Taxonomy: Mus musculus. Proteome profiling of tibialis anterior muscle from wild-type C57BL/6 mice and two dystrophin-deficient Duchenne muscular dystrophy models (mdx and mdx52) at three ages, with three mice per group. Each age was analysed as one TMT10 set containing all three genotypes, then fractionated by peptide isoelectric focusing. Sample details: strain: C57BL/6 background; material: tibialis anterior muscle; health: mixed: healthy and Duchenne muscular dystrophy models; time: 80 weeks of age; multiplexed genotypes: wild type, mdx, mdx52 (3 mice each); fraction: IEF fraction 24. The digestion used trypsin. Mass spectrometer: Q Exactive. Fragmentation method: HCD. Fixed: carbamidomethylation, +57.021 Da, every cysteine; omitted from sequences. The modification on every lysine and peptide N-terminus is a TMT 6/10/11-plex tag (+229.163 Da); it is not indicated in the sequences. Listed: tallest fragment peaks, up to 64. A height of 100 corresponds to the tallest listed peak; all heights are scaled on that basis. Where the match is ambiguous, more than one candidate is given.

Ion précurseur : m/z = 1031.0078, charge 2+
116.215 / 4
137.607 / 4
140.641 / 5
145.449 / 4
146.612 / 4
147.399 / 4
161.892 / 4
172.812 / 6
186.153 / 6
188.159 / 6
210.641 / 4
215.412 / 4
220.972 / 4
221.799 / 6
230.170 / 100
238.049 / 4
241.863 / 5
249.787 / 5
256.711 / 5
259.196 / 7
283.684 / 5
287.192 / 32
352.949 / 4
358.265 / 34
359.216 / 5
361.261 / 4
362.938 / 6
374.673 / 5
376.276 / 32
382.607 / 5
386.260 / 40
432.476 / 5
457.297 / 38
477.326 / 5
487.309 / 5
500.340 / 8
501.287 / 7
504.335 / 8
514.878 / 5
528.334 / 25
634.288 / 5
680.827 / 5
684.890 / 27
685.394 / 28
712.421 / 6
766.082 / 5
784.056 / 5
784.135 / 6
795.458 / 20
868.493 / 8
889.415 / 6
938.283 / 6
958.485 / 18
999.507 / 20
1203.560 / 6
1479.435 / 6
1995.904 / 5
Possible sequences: {"GVAAMTM(ox)DEDYQQK": "50%", "GVAAM(ox)TMDEDYQQK": "50%"}
Protein's organism: Mus musculus
Peak annotations, taking the likeliest candidate: 230.170 (whole tag), 259.196 (a1), 287.192 (b1), 358.265 (a2), 376.276 (y1), 386.260 (b2), 457.297 (b3), 487.309 (y2-17), 500.340 (a4), 504.335 (y2), 528.334 (b4), 795.458 (y4), 958.485 (b8-64)